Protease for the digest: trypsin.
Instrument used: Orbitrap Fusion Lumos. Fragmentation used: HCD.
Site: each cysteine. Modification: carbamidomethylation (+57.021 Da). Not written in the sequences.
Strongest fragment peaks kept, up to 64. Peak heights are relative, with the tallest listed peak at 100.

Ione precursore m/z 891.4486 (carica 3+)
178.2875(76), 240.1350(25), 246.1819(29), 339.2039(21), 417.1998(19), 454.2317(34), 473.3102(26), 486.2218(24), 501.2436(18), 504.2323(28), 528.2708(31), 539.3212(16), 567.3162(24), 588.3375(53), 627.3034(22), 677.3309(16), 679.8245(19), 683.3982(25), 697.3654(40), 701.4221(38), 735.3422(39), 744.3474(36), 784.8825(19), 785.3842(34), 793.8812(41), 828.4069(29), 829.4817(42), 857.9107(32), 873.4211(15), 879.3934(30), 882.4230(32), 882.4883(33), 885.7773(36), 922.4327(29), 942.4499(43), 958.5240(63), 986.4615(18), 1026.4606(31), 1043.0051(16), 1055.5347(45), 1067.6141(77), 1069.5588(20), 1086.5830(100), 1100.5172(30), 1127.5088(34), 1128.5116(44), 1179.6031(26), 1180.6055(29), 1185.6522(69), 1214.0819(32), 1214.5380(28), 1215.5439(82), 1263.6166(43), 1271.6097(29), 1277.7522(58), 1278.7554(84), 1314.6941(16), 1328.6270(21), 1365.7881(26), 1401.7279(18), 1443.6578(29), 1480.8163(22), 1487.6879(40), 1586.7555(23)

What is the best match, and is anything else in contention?
TNREPVMNLSESEVQEQLDNLVK (prob. 0.99)

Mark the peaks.
1086.5830 y9; 1185.6522 y10; 958.5240 y8; 588.3375 y5; 1055.5347 b9; 1263.6166 b22 2+; 942.4499 b8; 829.4817 y7; 793.8812 b14 2+; 697.3654 b6; 1487.6879 b13; 735.3422 b13-H2O 2+; 701.4221 y6; 744.3474 b13 2+; 885.7773 precursor-NH3 3+; 785.3842 b14-H2O 2+ isotope; 1214.0819 b21 2+; 857.9107 b15 2+; 528.2708 b9 2+; 1100.5172 b19 2+; 922.4327 b16 2+; 828.4069 b7; 1271.6097 b11; 246.1819 y2; 473.3102 y4; 486.2218 internal-EVQE; 1586.7555 b14; 627.3034 b11-H2O 2+; 1069.5588 y9-NH3; 417.1998 internal-LSES; 784.8825 b14-H2O 2+; 679.8245 b12 2+; 501.2436 b4; 1401.7279 y12; 986.4615 b17 2+; 1314.6941 y11; 1043.0051 b18 2+

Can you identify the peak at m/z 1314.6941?
What appears at m/z 1314.6941 is y11, namely the last 11 residues (EVQEQLDNLVK), charge 1+.